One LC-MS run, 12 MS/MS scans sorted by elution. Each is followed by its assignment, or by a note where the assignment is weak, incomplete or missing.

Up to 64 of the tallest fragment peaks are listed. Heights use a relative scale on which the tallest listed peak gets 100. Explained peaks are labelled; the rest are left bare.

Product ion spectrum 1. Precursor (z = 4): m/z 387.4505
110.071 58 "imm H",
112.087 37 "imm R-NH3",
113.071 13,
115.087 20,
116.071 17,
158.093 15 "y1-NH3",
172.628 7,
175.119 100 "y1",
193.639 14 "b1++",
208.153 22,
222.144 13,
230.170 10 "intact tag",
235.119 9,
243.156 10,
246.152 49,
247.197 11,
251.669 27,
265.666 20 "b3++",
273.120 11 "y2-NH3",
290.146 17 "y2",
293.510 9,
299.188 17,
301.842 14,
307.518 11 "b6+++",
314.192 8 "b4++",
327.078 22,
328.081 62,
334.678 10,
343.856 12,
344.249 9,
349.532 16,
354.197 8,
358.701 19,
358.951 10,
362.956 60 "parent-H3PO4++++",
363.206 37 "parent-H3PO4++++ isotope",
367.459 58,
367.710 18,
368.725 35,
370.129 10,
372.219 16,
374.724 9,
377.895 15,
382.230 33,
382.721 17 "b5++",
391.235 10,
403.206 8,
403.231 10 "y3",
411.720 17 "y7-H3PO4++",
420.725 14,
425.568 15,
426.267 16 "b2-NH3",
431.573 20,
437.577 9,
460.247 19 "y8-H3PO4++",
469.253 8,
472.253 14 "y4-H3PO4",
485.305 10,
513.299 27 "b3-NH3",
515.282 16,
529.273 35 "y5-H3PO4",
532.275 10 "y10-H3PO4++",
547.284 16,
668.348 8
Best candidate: [+229.1629]-RGSPHRGS[+79.9663]LDR - secure

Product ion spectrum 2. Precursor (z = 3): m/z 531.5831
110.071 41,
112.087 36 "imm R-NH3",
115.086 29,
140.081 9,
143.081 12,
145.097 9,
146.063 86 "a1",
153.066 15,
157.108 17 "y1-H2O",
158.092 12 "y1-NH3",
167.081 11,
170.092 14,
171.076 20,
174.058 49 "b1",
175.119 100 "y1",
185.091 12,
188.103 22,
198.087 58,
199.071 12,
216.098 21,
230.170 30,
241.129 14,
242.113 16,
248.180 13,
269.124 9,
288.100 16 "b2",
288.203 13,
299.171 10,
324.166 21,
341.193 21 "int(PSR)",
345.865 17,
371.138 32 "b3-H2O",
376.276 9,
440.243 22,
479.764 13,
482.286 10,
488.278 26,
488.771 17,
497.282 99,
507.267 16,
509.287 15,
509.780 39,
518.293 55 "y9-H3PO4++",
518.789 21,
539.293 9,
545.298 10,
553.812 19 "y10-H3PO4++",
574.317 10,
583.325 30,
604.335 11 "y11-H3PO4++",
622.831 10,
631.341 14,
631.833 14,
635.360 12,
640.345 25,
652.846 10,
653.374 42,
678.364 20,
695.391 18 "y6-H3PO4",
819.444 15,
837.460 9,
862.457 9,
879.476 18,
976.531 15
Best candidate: [+42.0106]-MNTAPSRPSPT[+79.9663]RR - uncertain or [+42.0106]-MNTAPSRPS[+79.9663]PTRR - uncertain or [+42.0106]-MNTAPS[+79.9663]RPSPTRR - outside chance

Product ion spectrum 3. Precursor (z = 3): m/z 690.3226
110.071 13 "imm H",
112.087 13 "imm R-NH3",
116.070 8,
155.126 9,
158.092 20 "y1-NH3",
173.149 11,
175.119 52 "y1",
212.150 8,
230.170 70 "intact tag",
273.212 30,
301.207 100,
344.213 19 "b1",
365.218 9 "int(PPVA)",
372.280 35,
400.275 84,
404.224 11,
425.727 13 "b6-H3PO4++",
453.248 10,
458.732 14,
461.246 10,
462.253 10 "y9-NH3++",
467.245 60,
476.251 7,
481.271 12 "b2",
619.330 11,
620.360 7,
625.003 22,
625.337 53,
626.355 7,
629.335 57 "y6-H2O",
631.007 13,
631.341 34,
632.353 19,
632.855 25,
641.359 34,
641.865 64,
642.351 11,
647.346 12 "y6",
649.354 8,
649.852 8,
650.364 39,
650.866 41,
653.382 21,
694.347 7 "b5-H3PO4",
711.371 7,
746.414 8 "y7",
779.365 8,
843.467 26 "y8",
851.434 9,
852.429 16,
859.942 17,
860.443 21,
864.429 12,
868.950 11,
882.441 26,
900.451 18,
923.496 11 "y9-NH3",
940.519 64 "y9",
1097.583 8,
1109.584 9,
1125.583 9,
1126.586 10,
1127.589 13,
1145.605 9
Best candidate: [+229.1629]-NHS[+79.9663]GSRT[+79.9663]PPVALNSSR - uncertain or [+229.1629]-NHSGS[+79.9663]RT[+79.9663]PPVALNSSR - uncertain

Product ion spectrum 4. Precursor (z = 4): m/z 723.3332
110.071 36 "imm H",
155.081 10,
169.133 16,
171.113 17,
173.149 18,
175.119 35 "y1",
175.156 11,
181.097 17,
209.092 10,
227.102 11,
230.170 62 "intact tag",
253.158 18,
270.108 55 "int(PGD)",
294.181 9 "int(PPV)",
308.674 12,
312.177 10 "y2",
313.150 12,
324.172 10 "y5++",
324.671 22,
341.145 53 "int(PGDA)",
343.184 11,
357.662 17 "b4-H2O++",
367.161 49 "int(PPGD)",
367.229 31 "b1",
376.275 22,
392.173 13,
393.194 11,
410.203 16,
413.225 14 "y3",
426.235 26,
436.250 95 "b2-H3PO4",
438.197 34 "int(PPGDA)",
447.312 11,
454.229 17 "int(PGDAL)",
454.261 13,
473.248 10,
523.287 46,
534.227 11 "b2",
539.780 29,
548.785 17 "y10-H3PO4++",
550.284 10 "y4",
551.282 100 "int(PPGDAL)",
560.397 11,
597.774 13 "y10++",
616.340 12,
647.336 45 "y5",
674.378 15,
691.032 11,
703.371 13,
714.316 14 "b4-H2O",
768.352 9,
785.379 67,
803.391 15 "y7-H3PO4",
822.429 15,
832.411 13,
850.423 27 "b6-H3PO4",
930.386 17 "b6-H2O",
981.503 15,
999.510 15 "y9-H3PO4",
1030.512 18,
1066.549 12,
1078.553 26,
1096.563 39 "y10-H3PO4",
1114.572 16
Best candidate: [+229.1629]-HS[+79.9663]PTSEPTPPGDALPPVSS[+79.9663]PHTHR - favoured or [+229.1629]-HS[+79.9663]PTSEPTPPGDALPPVS[+79.9663]SPHTHR - outside chance

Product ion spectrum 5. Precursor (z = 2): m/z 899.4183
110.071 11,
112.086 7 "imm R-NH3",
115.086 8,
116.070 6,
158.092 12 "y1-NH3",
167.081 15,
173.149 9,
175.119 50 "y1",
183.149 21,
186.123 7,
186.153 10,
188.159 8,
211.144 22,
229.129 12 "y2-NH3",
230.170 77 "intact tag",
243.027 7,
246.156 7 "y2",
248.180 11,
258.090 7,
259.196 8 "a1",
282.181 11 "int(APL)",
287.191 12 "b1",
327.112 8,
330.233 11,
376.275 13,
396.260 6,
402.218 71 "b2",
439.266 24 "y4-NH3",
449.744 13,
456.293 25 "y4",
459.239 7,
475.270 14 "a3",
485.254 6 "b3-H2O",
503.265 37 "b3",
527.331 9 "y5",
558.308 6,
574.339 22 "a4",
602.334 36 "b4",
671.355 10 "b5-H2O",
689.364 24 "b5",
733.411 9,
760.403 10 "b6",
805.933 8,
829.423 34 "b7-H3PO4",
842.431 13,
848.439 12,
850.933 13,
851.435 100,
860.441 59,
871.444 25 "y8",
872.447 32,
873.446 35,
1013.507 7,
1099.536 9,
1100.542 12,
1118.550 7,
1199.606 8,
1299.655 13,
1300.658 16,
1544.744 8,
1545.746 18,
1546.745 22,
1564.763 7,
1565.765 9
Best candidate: [+229.1629]-GDTVSAS[+79.9663]PC[+57.0215]SAPLAR - probable

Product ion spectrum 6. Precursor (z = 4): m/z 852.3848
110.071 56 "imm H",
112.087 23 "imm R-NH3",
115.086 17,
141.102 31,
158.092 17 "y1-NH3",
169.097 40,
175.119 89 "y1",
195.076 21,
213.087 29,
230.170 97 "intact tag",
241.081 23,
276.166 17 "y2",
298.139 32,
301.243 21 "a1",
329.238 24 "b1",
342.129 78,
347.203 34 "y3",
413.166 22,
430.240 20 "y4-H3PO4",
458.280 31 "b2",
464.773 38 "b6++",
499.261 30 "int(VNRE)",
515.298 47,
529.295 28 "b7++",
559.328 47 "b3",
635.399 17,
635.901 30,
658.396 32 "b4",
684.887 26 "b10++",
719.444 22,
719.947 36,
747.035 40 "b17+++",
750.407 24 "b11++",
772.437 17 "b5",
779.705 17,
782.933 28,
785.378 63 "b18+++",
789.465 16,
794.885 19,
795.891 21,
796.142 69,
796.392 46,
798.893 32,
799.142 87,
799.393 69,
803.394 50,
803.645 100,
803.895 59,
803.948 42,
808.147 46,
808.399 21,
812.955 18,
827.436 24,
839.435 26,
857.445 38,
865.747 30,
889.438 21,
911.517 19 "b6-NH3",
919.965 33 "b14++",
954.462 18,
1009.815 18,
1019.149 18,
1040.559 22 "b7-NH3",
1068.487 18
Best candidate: [+229.1629]-VETVNREPLTMHSDREDDTASVS[+79.9663]T[+79.9663]ATR - outside chance or [+229.1629]-VETVNREPLTMHSDREDDT[+79.9663]ASVST[+79.9663]ATR - outside chance or [+229.1629]-VETVNREPLTMHSDREDDTAS[+79.9663]VST[+79.9663]ATR - outside chance

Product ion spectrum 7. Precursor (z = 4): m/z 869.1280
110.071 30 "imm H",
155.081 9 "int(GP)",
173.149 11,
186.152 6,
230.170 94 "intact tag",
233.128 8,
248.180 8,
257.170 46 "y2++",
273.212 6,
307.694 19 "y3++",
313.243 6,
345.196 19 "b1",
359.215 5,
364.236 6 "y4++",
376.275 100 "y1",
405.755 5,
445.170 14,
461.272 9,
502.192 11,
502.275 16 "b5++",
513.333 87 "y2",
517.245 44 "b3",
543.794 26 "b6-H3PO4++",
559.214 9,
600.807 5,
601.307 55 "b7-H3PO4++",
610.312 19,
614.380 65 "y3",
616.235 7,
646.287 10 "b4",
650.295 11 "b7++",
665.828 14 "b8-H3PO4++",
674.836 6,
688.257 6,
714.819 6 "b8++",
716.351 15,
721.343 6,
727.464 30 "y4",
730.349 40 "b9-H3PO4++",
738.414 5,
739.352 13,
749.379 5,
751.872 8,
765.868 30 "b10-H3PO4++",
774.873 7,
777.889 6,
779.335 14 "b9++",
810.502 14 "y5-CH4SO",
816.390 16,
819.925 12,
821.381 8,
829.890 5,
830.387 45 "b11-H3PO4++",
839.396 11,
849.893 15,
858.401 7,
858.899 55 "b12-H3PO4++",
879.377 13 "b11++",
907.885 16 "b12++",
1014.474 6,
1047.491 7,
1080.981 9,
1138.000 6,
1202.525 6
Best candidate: [+229.1629]-DGDEK[+229.1629]T[+79.9663]DEEAEGPYS[+79.9663]DNEM[+15.9949]LTHK[+229.1629] - favoured or [+229.1629]-DGDEK[+229.1629]T[+79.9663]DEEAEGPY[+79.9663]SDNEM[+15.9949]LTHK[+229.1629] - outside chance

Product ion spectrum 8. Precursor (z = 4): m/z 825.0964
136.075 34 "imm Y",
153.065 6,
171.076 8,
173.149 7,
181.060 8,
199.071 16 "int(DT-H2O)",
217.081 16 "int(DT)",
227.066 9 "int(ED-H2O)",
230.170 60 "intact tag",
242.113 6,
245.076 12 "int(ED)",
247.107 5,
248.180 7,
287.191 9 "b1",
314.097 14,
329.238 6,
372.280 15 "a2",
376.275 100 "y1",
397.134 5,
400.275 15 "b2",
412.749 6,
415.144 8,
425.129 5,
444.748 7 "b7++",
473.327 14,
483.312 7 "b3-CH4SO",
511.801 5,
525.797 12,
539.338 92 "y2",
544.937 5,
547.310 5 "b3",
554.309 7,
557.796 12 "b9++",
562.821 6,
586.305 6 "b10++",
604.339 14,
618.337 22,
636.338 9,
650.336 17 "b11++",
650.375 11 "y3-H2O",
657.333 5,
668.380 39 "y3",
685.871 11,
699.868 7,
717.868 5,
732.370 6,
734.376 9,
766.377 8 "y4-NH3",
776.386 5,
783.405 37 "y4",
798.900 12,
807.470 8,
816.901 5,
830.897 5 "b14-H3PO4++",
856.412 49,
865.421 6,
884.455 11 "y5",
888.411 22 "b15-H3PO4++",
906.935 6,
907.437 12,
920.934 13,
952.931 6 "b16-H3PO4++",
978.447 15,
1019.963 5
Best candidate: [+229.1629]-GLM[+15.9949]AGGRPEGQYS[+79.9663]EDEDT[+79.9663]DTDEYK[+229.1629] - probable

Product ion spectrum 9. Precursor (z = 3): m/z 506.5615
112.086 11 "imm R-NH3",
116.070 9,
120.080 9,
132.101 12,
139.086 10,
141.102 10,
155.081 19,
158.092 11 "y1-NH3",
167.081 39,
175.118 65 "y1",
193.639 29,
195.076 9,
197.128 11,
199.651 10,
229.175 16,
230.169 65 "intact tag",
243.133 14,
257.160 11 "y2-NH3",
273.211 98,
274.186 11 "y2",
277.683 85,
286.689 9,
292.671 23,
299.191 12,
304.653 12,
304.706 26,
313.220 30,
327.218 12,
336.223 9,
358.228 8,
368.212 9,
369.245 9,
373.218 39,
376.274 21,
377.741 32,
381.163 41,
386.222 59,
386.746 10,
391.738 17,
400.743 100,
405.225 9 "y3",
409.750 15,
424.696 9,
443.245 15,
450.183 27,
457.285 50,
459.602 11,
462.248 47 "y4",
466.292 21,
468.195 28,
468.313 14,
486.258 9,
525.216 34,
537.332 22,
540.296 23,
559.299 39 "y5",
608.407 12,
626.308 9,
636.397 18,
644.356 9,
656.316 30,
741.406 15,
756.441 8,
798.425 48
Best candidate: [+229.1629]-DSVTC[+57.0215]S[+79.9663]PGMVR - favoured or [+229.1629]-DSVT[+79.9663]C[+57.0215]SPGMVR - outside chance

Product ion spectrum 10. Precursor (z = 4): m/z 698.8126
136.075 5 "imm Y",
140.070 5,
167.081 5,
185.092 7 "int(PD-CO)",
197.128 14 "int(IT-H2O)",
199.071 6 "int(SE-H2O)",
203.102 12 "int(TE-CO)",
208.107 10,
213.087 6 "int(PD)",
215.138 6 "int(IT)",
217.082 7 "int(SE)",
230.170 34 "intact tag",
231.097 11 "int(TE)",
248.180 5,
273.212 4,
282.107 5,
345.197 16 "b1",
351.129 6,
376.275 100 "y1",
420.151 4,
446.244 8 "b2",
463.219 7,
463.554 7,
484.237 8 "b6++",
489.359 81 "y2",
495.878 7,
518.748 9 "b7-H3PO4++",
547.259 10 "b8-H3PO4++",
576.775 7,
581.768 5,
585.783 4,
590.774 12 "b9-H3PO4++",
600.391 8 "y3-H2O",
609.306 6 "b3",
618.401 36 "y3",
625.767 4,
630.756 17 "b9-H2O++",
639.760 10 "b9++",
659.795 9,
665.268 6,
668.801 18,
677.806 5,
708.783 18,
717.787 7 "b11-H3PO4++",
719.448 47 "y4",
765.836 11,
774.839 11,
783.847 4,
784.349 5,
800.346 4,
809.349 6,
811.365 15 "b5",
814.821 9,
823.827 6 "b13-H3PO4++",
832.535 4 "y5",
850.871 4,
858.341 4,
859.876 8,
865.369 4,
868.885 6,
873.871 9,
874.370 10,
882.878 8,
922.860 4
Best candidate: [+229.1629]-DTYSDRS[+79.9663]GSSS[+79.9663]PDSEITELK[+229.1629] - uncertain or [+229.1629]-DTYSDRS[+79.9663]GSSSPDS[+79.9663]EITELK[+229.1629] - outside chance or [+229.1629]-DTYSDRS[+79.9663]GSS[+79.9663]SPDSEITELK[+229.1629] - outside chance

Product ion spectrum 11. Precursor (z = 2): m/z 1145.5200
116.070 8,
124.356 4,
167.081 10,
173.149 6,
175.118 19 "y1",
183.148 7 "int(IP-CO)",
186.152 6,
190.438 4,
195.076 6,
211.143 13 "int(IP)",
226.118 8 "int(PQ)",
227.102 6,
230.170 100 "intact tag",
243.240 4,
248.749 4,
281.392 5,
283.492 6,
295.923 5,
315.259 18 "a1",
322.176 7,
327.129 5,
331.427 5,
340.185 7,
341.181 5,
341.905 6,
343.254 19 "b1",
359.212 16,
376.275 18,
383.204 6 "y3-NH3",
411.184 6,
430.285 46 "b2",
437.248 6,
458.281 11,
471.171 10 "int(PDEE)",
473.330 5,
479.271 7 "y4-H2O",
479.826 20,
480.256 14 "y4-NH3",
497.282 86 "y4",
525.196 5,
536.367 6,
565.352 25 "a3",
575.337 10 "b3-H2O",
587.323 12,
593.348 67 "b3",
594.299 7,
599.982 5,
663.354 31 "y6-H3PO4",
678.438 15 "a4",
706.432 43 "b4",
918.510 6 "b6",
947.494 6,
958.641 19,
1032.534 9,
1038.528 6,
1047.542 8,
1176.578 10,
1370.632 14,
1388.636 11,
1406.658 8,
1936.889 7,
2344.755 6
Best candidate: [+229.1629]-ISYIPDEEVSS[+79.9663]PS[+79.9663]PPQR - favoured or [+229.1629]-ISYIPDEEVS[+79.9663]SPS[+79.9663]PPQR - outside chance

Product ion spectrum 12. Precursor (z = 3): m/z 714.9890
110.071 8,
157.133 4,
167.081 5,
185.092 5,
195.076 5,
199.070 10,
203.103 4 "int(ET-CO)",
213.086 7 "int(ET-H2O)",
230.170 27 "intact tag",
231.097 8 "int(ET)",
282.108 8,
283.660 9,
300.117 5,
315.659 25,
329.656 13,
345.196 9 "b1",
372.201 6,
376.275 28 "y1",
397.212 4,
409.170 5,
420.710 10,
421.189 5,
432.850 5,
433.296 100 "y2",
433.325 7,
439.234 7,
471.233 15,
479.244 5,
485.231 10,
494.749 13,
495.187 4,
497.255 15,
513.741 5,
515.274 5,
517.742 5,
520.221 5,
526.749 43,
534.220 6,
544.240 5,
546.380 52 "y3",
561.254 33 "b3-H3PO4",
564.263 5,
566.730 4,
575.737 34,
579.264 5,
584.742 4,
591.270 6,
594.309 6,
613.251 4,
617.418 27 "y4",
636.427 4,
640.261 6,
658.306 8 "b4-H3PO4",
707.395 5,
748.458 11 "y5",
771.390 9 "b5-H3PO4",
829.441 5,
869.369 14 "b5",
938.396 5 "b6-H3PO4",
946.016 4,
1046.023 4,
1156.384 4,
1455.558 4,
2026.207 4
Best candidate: [+229.1629]-DM[+15.9949]S[+79.9663]PLS[+79.9663]ETEMALGK[+229.1629] - probable or [+229.1629]-DM[+15.9949]S[+79.9663]PLSET[+79.9663]EMALGK[+229.1629] - outside chance

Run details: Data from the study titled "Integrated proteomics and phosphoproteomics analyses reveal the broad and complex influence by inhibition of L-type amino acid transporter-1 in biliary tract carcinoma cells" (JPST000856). Source species: Homo sapiens. The sample: strain: HuCCT1; material: biliary tract cancer cells; extract: IMAC phosphopeptide enrichment. Peptides were generated by digestion with trypsin. Run on Q Exactive.